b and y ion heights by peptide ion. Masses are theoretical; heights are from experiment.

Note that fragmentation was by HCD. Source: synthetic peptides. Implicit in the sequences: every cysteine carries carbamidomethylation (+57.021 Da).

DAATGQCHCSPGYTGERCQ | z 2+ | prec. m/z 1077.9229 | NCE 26
peak 704.267 20 "b7+"
peak 726.293 17 "y12++"
peak 750.320 42 "y6+"
peak 841.326 19 "b8+"
peak 898.849 39 "y15++"
peak 924.873 18 "b17++"
peak 949.372 73 "y16++"
peak 984.891 47 "y17++"
peak 1001.356 25 "b9+"
peak 1004.888 27 "b18++"
peak 1020.409 100 "y18++"
peak 1067.458 81 "y9+"
peak 1088.388 29 "b10+"
peak 1154.490 33 "y10+"

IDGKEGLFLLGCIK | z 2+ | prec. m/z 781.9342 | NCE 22
peak 147.113 4 "y1+"
peak 229.118 1 "b2+"
peak 260.197 3 "y2+"
peak 286.140 1 "b3+"
peak 414.235 8 "b4+"
peak 420.228 4 "y3+"
peak 477.249 18 "y4+"
peak 543.277 14 "b5+"
peak 590.333 9 "y5+"
peak 600.299 3 "b6+"
peak 639.368 4 "y11++"
peak 652.339 1 "b12++"
peak 667.879 100 "y12++"
peak 703.417 9 "y6+"
peak 708.881 1 "b13++"
peak 713.383 13 "b7+"
peak 725.392 18 "y13++"
peak 850.486 17 "y7+"
peak 860.451 6 "b8+"
peak 963.570 3 "y8+"
peak 973.535 6 "b9+"
peak 1020.591 19 "y9+"
peak 1086.619 9 "b10+"
peak 1143.641 2 "b11+"
peak 1149.634 20 "y10+"
peak 1303.672 1 "b12+"
peak 1334.750 1 "y12+"
peak 1416.755 4 "b13+"

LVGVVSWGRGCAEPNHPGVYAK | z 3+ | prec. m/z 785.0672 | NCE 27
peak 147.113 9 "y1+"
peak 213.160 36 "b2+"
peak 270.181 34 "b3+"
peak 369.250 18 "b4+"
peak 468.318 7 "b5+"
peak 491.759 13 "y9++"
peak 634.356 34 "y6+"
peak 771.415 8 "y7+"
peak 806.886 11 "y15++"
peak 899.926 8 "y16++"
peak 943.442 51 "y17++"
peak 982.510 15 "y9+"
peak 992.976 46 "y18++"
peak 1071.021 100 "y20++"
peak 1371.684 10 "b13+"

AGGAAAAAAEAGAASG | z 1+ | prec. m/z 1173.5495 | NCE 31
peak 186.087 2 "b3+"
peak 257.124 11 "b4+"
peak 328.162 37 "b5+"
peak 399.199 77 "b6+"
peak 433.204 5 "y6+"
peak 470.236 99 "b7+"
peak 541.273 100 "b8+"
peak 612.310 49 "b9+"
peak 633.284 4 "y8+"
peak 704.321 4 "y9+"
peak 741.353 61 "b10+"
peak 812.390 25 "b11+"
peak 869.411 35 "b12+"
peak 940.448 19 "b13+"
peak 1011.485 5 "b14+"

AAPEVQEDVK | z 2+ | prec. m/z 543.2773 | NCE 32
peak 143.081 7 "b2+"
peak 147.113 9 "y1+"
peak 246.181 26 "y2+"
peak 361.208 2 "y3+"
peak 369.177 1 "b4+"
peak 472.240 100 "y8++"
peak 490.251 4 "y4+"
peak 507.759 2 "y9++"
peak 618.309 8 "y5+"
peak 717.378 25 "y6+"
peak 846.420 18 "y7+"
peak 943.473 21 "y8+"

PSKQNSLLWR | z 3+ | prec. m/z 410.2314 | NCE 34
peak 157.097 5 "b3++"
peak 175.119 29 "y1+"
peak 185.092 4 "b2+"
peak 221.126 1 "b4++"
peak 237.645 3 "y3++"
peak 278.148 2 "b5++"
peak 313.187 5 "b3+"
peak 321.664 4 "b6++"
peak 361.198 52 "y2+"
peak 378.206 2 "b7++"
peak 441.246 8 "b4+"
peak 474.282 100 "y3+"
peak 522.801 6 "y8++"
peak 555.289 3 "b5+"
peak 566.317 10 "y9++"
peak 587.366 31 "y4+"
peak 642.321 5 "b6+"
peak 674.398 17 "y5+"
peak 755.405 2 "b7+"
peak 788.441 15 "y6+"
peak 916.500 16 "y7+"

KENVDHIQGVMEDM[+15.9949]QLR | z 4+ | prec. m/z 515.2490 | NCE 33
peak 175.119 67 "y1+"
peak 258.145 4 "b2+"
peak 282.152 8 "y4++"
peak 288.203 44 "y2+"
peak 339.666 5 "y5++"
peak 362.175 21 "b6++"
peak 372.188 2 "b3+"
peak 416.262 51 "y3+"
peak 418.717 9 "b7++"
peak 471.256 4 "b4+"
peak 482.746 29 "b8++"
peak 499.233 7 "b13+++"
peak 511.257 100 "b9++"
peak 560.791 66 "b10++"
peak 563.297 19 "y4+"
peak 586.283 7 "b5+"
peak 626.311 15 "b11++"
peak 678.324 19 "y5+"
peak 690.832 6 "b12++"
peak 723.342 23 "b6+"
peak 748.346 13 "b13++"
peak 807.367 8 "y6+"
peak 836.426 10 "b7+"
peak 964.485 3 "b8+"
peak 1021.506 3 "b9+"
peak 1120.575 4 "b10+"

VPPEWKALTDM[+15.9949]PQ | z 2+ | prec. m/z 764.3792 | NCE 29
peak 147.076 7 "y1+"
peak 197.128 31 "b2+"
peak 244.129 100 "y2+"
peak 294.181 1 "b3+"
peak 391.165 8 "y3+"
peak 423.224 3 "b4+"
peak 506.192 1 "y4+"
peak 569.301 1 "b10++"
peak 607.239 3 "y5+"
peak 609.303 3 "b5+"
peak 642.818 2 "b11++"
peak 666.319 5 "y11++"
peak 691.345 2 "b12++"
peak 714.845 71 "y12++"
peak 720.323 2 "y6+"
peak 737.398 2 "b6+"
peak 791.360 2 "y7+"
peak 808.435 3 "b7+"
peak 919.455 3 "y8+"
peak 921.519 4 "b8+"
peak 1022.567 2 "b9+"
peak 1105.535 4 "y9+"
peak 1137.594 4 "b10+"
peak 1234.577 2 "y10+"
peak 1284.629 15 "b11+"
peak 1331.630 37 "y11+"
peak 1428.683 1 "y12+"

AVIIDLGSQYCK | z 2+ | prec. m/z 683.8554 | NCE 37
peak 147.113 12 "y1+"
peak 171.113 100 "b2+"
peak 284.197 55 "b3+"
peak 307.143 71 "y2+"
peak 397.281 3 "b4+"
peak 470.207 58 "y3+"
peak 512.308 6 "b5+"
peak 598.265 11 "y4+"
peak 685.297 22 "y5+"
peak 742.319 53 "y6+"
peak 855.403 41 "y7+"
peak 970.430 49 "y8+"
peak 1083.514 23 "y9+"
peak 1196.598 7 "y10+"

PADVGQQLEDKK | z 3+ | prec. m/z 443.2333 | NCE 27
peak 138.108 21 "y2++"
peak 147.113 20 "y1+"
peak 169.097 31 "b2+"
peak 195.621 5 "y3++"
peak 260.142 4 "y4++"
peak 275.208 93 "y2+"
peak 284.124 45 "b3+"
peak 316.684 19 "y5++"
peak 380.714 13 "y6++"
peak 383.193 57 "b4+"
peak 390.235 27 "y3+"
peak 440.214 60 "b5+"
peak 444.743 4 "y7++"
peak 473.254 31 "y8++"
peak 519.277 87 "y4+"
peak 522.788 34 "y9++"
peak 568.273 49 "b6+"
peak 580.301 73 "y10++"
peak 591.293 3 "b11++"
peak 615.820 100 "y11++"
peak 632.361 82 "y5+"
peak 696.331 35 "b7+"
peak 760.420 25 "y6+"
peak 809.415 4 "b8+"
peak 888.479 1 "y7+"
peak 938.458 2 "b9+"
peak 945.500 8 "y8+"
peak 1044.568 1 "y9+"
peak 1053.485 5 "b10+"

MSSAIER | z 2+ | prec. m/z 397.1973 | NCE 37
peak 175.119 91 "y1+"
peak 219.080 8 "b2+"
peak 304.162 21 "y2+"
peak 306.112 2 "b3+"
peak 417.246 33 "y3+"
peak 488.283 28 "y4+"
peak 575.315 68 "y5+"
peak 662.347 100 "y6+"